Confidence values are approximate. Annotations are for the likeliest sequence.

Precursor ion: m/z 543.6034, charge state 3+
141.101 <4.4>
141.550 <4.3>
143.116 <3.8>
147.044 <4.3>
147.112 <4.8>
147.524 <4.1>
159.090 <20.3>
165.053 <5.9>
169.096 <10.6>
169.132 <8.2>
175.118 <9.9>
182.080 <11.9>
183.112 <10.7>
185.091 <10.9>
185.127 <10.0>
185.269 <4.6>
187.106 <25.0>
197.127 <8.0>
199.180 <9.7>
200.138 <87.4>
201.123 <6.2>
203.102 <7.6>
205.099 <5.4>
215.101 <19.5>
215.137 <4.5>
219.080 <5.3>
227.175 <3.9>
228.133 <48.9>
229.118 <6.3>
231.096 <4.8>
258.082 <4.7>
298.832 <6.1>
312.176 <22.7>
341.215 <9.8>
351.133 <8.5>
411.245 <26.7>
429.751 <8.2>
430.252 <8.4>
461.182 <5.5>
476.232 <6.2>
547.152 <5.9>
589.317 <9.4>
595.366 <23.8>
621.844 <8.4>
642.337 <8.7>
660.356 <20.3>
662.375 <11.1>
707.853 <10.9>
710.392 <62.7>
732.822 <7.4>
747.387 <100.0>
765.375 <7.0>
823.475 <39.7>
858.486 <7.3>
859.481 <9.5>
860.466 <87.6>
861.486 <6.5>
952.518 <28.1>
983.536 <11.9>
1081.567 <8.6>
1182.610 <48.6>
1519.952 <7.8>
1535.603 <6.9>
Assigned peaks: 175.12 y1, 312.18 y2, 411.25 y3, 595.37 y5, 710.39 y6, 823.48 y7, 952.52 y8, 1081.57 y9, 1182.61 y10, 642.34 y11^2, 707.85 y12^2, 765.38 y13^2, 215.10 b2, 187.11 a2
Top candidate: VDMTTEEIDALVHR (firm)
Calculated mass: 1627.7876 Da
Precursor error: +0.5 ppm
Matched intensity: 34%
Bonds covered: 12 of 13
Source protein: Methionine aminopeptidase 1D, mitochondrial (METAP1D, Q6UB28)
Protein positions: 117-130
Taxon: Homo sapiens
Stretches of unproven order: A10-L11

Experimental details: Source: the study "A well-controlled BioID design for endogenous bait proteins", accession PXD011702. Derived from Homo sapiens. Enzymatic digestion was performed using trypsin. Mass spectrometer: Q Exactive. Fragment m/z values are singly charged equivalents where a charge could be assigned, and as recorded otherwise.